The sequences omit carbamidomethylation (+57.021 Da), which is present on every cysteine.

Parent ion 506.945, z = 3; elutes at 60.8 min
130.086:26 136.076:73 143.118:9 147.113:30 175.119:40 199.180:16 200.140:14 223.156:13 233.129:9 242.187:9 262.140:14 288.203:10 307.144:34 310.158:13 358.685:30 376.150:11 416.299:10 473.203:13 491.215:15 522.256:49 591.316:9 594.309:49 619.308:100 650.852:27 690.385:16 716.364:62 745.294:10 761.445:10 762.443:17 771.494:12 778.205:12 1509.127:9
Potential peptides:
#1 LKVYEGIPPPYDK (confidence 99%)
PTMs: none
Elemental formula: C73H111N15O20
Theoretical neutral mass: 1517.8130 Da
Intensity explained: 58%
Bonds covered: 7 of 12
Residues the ladder does not order: L1-K2, V3-G6, P10-Y11
Fragment assignments: {"y1-NH3": 130.086, "Y immonium": 136.076, "y1": 147.113, "b2": 242.187, "y2": 262.140, "y5++": 310.158, "y6++": 358.685, "internal-PYD": 376.150, "internal-PPYD": 473.203, "y4": 522.256, "y5": 619.308, "b6": 690.385, "y6": 716.364}

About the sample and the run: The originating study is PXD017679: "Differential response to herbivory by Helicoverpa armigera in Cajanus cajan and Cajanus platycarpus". The origin of the sample is Cajanus cajan. Digest: trypsin. Acquisition instrument: Q Exactive HF.